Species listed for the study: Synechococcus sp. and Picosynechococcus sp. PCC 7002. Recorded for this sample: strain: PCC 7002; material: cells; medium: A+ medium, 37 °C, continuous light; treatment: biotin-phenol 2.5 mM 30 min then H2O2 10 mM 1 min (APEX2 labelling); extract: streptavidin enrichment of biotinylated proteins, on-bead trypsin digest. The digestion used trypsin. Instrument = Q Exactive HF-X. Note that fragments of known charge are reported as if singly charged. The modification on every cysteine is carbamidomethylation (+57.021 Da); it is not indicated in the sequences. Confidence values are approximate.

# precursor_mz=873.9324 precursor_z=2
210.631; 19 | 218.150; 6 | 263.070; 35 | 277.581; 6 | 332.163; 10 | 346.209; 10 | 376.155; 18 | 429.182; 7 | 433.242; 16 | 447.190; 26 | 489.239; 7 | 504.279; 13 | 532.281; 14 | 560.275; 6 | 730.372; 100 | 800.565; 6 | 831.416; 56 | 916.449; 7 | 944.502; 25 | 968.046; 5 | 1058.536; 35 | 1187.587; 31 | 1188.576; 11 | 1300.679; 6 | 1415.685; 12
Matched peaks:
m/z 218.150: y2
m/z 263.070: internal-M(+15.99)D
m/z 332.163: b3
m/z 346.209: y3
m/z 376.155: internal-LM(+15.99)D
m/z 429.182: b4-H2O
m/z 433.242: y4
m/z 447.190: b4
m/z 489.239: internal-LM(+15.99)DL
m/z 504.279: y5
m/z 532.281: a5
m/z 560.275: b5
m/z 730.372: y7
m/z 831.416: y8
m/z 916.449: b8
m/z 944.502: y9
m/z 1058.536: y10
m/z 1187.587: y11
m/z 1300.679: y12
m/z 1415.685: y13
Rank 1: ALM(+15.99)DLENLTPEASQAK - secure
Calculated monoisotopic mass: 1745.8506 Da; Precursor error: -0.2 ppm; Bond coverage: 11 of 15; From protein: Polyketide synthase (SYNPCC7002_A1173, A0ACD6B8F3); Location: 2200-2215; Measured neutral mass: 1745.850 Da; Order not shown by the fragments: A1-M3, P10-E11, A15-K16